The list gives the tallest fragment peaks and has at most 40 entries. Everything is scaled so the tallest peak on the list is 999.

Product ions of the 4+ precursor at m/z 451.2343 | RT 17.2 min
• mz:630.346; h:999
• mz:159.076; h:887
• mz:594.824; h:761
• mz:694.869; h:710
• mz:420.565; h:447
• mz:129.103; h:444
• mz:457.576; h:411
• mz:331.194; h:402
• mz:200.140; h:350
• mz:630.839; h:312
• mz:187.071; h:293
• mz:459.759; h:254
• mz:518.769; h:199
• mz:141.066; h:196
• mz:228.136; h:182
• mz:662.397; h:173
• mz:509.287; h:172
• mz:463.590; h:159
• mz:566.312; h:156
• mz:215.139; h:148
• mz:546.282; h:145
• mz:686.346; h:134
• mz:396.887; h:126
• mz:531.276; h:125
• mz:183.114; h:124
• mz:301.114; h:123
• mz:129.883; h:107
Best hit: DANLEAGNVKETRASRA
How sure: very high
Error: +0.1 ppm; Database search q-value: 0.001; Protein: Fibrillin-1 (FBN1, P35555); Residues: 26-42; Taxon: Homo sapiens
Fragment ions:
m/z 159.076: a2
m/z 187.071: b2
m/z 200.140: int(NL-CO)
m/z 228.136: int(NL)
m/z 301.114: b3
m/z 331.194: y6 2+
m/z 396.887: y11 3+
m/z 420.565: y12 3+
m/z 459.759: y8 2+
m/z 509.287: y9 2+
m/z 566.312: y10 2+
m/z 594.824: y11 2+
m/z 630.346: y12 2+
m/z 686.346: y13-NH3 2+
m/z 694.869: y13 2+

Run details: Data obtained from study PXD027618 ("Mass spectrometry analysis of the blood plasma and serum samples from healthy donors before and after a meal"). The analysed material came from Homo sapiens. Sample details: material: blood serum; clinical group: healthy; extract: endogenous peptides (below 10 kDa ultrafiltrate, C18 desalted). No protease was added before measurement. Tandem mass spectra were obtained on Q Exactive HF.